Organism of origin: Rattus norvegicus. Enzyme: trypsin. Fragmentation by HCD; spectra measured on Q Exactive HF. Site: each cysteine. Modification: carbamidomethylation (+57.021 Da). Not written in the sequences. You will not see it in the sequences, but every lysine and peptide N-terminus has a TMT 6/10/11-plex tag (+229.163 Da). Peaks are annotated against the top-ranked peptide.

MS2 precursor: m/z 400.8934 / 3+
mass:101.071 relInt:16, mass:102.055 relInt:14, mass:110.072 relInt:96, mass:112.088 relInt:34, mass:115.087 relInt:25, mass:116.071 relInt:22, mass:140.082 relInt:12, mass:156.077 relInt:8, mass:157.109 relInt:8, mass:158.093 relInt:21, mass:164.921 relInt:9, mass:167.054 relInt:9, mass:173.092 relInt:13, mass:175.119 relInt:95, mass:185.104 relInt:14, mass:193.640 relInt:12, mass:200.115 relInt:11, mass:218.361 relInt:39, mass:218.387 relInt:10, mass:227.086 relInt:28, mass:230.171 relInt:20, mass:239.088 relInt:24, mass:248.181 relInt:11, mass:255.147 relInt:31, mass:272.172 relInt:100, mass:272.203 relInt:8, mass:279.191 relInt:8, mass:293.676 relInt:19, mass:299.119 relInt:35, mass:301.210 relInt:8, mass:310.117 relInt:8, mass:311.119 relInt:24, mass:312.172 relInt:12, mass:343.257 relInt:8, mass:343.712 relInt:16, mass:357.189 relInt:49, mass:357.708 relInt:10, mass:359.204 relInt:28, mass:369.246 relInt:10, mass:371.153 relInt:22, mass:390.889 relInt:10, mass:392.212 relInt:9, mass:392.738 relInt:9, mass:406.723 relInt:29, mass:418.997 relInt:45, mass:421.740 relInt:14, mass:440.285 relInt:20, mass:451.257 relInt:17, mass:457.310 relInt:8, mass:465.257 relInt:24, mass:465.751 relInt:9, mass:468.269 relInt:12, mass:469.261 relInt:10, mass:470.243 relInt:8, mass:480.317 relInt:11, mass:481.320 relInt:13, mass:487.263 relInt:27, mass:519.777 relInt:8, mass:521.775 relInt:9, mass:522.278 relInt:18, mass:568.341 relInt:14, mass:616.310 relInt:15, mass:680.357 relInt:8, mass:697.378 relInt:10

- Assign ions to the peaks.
  175.12: y1, 272.17: y2, 359.20: y3, 487.26: y4, 616.31: y5, 193.64: b1++, 457.31: b2, 357.71: b4++, 421.74: b5++, 465.26: b6++, 157.11: y1-H2O, 158.09: y1-NH3, 255.15: y2-NH3, 470.24: y4-NH3, 440.29: b2-NH3, 568.34: b3-NH3, 697.38: b4-NH3, 101.07: immonium Q, 102.06: immonium E, 112.09: immonium R-NH3, 230.17: tag ion

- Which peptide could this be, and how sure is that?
    RAQEQSPR, 0.99

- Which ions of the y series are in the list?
  y1, y2, y3, y4 and y5.

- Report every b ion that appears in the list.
  b1, b2, b4, b5 and b6.

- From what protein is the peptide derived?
  Cytokine-like nuclear factor N-PAC (Glyr1, Q5RKH0), residues 161 to 168.

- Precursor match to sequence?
  Computed m/z 400.8931, giving +0.8 ppm error.